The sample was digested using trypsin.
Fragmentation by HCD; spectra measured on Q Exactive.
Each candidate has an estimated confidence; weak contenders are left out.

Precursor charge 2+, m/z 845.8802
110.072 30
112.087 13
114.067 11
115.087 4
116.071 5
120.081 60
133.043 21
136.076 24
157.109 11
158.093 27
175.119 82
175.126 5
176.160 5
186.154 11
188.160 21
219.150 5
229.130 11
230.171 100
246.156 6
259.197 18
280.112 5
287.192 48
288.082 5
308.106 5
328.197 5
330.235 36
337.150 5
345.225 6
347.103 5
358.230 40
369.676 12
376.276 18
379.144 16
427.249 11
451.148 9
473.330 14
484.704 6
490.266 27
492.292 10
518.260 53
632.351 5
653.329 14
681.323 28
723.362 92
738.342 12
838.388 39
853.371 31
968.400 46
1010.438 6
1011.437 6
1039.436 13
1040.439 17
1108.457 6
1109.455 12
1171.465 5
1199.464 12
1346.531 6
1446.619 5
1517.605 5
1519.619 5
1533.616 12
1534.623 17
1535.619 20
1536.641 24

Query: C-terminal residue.
Arginine [R].

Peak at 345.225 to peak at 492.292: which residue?
gap=147.067; residue=phenylalanine (F); residue mass=147.068

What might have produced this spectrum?
- (tmt)-GAC(cam)YGDDAC(cam)FVAR	confident

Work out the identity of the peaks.
imm R-NH3 112.087, imm F 120.081, imm C(cam) 133.043, imm Y 136.076, y1-H2O 157.109, y1-NH3 158.093, y1 175.119, y2-NH3 229.130, tag ion 230.171, y2 246.156, a1 259.197, int C(cam)F-CO 280.112, b1 287.192, int GDD 288.082, int C(cam)F 308.106, y3-NH3 328.197, a2 330.235, y3 345.225, int DAC(cam) 347.103, b2 358.230, int AC(cam)F 379.144, int YGDD 451.148, a3 490.266, y4 492.292, b3 518.260, a4 653.329, b4 681.323, y6 723.362, b5 738.342, y7 838.388, b6 853.371, b7 968.400, y9 1010.438, a8 1011.437, b8 1039.436, b8 isotope 1040.439, a9 1171.465, b9 1199.464, b10 1346.531

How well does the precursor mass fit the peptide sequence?
Since the calculated m/z is 845.8794, the error works out to +1.0 ppm.

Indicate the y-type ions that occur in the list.
y1, y2, y3, y4, y6, y7 and y9.